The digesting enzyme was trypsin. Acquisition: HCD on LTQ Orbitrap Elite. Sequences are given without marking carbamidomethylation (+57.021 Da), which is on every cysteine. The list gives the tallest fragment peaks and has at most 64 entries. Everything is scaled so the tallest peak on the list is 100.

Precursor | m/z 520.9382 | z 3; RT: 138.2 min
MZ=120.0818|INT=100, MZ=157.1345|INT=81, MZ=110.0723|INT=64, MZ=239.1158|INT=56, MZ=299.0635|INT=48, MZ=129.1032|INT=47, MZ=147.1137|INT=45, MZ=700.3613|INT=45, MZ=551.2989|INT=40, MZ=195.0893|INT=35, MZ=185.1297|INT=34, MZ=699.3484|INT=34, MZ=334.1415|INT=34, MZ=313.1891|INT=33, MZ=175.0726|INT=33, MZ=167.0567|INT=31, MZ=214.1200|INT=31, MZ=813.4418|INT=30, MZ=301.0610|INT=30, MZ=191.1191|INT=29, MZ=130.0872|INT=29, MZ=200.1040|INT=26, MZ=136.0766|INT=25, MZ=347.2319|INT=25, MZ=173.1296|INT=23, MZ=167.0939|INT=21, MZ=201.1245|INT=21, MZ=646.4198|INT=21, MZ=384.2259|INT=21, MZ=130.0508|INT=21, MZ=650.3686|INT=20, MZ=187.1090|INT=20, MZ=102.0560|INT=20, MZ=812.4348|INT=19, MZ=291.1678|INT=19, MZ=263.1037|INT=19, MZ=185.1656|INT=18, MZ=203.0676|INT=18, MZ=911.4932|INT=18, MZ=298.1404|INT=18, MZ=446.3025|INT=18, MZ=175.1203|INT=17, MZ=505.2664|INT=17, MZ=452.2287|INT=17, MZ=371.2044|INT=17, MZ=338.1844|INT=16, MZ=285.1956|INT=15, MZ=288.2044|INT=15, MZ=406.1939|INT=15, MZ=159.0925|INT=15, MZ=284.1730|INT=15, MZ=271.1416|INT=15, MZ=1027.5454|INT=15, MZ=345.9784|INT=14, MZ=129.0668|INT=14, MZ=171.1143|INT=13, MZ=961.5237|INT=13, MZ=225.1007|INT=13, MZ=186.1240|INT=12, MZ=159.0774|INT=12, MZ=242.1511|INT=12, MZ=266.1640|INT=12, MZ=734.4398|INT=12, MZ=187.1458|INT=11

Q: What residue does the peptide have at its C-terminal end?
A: K, lysine.

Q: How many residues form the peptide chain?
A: The peptide has 14 residues.

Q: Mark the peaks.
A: y1 +K 147.1137 | y2 +H 284.1730 | y3 +S 371.2044 | y6 +SEI 700.3613 | y7 +I 813.4418 | y9 +DV 1027.5454 | b2 +DS 203.0676 | y1-H2O 129.1032 | y1-NH3 130.0872 | y2-H2O 266.1640 | y9-H2O 2+ 505.2664 | b3-H2O 298.1404 | a2 175.0726 | int. AFD 334.1415 | immonium E 102.0560 | immonium H 110.0723 | immonium F 120.0818

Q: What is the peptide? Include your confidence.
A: DSLAFDVISEISHK
Reliability: secure, 99%
Probable second peptide in the scan: THVNVVVIGHVDSGK (3+), giving b2 239.1158 | y3 291.1678 | b3 338.1844 | y4 406.1939 | b4 452.2287 | b5 551.2989 | b6 650.3686 | y7 699.3484 | y8 812.4348 | y9 911.4932